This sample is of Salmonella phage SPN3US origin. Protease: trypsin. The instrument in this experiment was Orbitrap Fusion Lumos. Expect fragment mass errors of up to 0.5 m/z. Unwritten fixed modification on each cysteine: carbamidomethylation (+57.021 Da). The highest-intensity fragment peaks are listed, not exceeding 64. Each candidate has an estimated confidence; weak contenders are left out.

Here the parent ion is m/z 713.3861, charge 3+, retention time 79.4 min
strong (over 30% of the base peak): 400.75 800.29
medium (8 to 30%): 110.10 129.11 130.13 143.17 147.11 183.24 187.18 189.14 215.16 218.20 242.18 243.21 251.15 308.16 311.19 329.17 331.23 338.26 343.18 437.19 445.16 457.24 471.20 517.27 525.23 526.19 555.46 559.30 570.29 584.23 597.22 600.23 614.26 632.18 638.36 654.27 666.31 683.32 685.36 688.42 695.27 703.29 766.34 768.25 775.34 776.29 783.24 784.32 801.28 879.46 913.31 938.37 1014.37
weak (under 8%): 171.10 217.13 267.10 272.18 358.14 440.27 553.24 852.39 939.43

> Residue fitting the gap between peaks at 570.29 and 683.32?
gap=113.03; residue=leucine or isoleucine (L/I); residue mass=113.08

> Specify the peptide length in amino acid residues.
Residue count: 19.

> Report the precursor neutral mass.
The expression (m/z − 1.00728) × 3 evaluates to 2137.136 Da.

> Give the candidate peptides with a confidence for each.
VDNQLLTIQVTLPADNQQK [99%]

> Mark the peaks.
147.11 y1 | 329.17 b3 | 400.75 y7^2 | 457.24 y8^2 or b4 | 517.27 y4 | 553.24 b5-NH3 | 570.29 b5 | 632.18 y5 | 683.32 b6 | 703.29 y6 | 766.34 b7-H2O | 783.24 y7-NH3 | 784.32 b7 | 800.29 y7 | 801.28 y7+i | 913.31 y8 | 1014.37 y9

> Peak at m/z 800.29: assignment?
Ion: y7. m/z: 800.29. Corresponds to the last 7 residues (PADNQQK), charge 1+.

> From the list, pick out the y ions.
y1, y4, y5, y6, y7, y8 and y9.

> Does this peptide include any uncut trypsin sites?
There are none.

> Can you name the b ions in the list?
b3, b5, b6 and b7.